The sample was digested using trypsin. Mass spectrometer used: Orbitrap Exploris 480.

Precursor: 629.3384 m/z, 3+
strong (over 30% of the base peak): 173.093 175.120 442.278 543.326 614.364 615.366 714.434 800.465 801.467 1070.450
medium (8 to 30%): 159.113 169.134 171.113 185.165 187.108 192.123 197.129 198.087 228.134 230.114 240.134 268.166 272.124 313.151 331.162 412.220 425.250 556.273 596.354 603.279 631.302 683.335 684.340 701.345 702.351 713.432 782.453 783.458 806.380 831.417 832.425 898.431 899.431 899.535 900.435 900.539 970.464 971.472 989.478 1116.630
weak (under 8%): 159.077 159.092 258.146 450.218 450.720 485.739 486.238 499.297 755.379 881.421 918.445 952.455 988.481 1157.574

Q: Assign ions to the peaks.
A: 173.093 (b2+) | 175.120 (y1+) | 228.134 (int. VAG) | 230.114 (b3+) | 240.134 (int. GTV-H2O) | 258.146 (int. GTV) | 268.166 (int. PVA) | 272.124 (int. VGD) | 313.151 (b4-H2O+) | 331.162 (b4+) | 412.220 (b5-H2O+) | 425.250 (y4-NH3+) | 442.278 (y4+) | 543.326 (y5+) | 596.354 (y6-H2O+) | 614.364 (y6+) | 683.335 (b8-H2O+) | 701.345 (b8+) | 713.432 (y7+) | 782.453 (y8-H2O+) | 800.465 (y8+) | 898.431 (b11-H2O+) | 899.535 (y9+)

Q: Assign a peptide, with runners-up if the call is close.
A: TAGTVGDVAGSAVSVATPVAR (secure, 99%)

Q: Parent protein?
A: Calcium sensing receptor (CaS, Q75T33), residues 154 to 174; number of other genes with the same peptide: 1.

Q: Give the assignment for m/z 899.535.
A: m/z 899.535 corresponds to y9+, i.e. the last 9 residues (VSVATPVAR), charge 1+.

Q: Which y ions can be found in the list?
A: y1, y4, y5, y6, y7, y8 and y9.